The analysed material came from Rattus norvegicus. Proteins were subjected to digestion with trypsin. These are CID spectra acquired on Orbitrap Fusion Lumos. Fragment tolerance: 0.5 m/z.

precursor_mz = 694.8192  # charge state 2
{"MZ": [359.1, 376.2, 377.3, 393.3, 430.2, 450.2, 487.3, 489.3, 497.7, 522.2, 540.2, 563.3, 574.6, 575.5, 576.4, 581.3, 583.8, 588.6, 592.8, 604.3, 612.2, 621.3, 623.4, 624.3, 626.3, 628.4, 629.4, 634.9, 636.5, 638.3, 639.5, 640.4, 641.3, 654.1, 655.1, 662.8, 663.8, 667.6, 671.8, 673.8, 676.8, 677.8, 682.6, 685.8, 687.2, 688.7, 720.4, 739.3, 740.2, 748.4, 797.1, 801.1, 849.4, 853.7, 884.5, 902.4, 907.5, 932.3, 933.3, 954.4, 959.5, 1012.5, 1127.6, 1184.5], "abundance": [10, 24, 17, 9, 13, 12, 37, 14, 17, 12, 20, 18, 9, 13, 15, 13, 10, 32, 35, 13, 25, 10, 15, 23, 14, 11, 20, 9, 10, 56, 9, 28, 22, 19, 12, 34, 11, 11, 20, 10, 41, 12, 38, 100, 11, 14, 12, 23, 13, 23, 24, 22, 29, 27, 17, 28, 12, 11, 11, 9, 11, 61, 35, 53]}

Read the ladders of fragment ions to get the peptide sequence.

The precursor sits at m/z 694.8192 with charge 2+, so the neutral mass is 1387.624 Da.

y series, C-terminal end first, starting from the mass of water plus a proton (19.018):
y? 540.2: +521.2 = a gap, left open
y? 641.3: +101.1 = T
y? 902.4: +261.1 = a mass that would fit C(+57.02) + T, or F + N, or M(+15.99) + N
The last y ion falls 486.2 short of MH+, which corresponds to a mass that would fit A + W, or C(+57.02) + P, or E + Q, or R + T, after taking off the terminal +229.16

Reading the b ions from the N-terminus, with a proton (1.007) as the start:
b? 487.3: +486.3 = a mass that would fit A + W, or C(+57.02) + P, or E + Q, or R + T, after taking off the terminal +229.16
b? 588.6: +101.3 = T
b? 748.4: +159.8 = C(+57.02)
b? 849.4: +101.0 = T
b? 1012.5: +163.1 = Y
b? 1127.6: +115.1 = D
b? 1184.5: +56.9 = G
The last b ion falls 186.1 short of MH+ minus water, which corresponds to W

What the steps support is {486.3}TC(+57.02)TYDGW; they leave the rest open.

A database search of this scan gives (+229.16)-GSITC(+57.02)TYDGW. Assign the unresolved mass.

486.3: (+229.16)-GSI, 486.300 by calculation
The whole peptide comes to 1387.628 Da, against 1387.624 measured.

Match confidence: confident
Peak identities: {"precursor-H2O^2+": 685.8, "b7": 1012.5, "b9": 1184.5, "b3": 487.3, "b8": 1127.6, "b4": 588.6, "b6": 849.4, "y7": 902.4, "b5": 748.4, "y5": 641.3, "y4": 540.2, "y3-H2O": 359.1}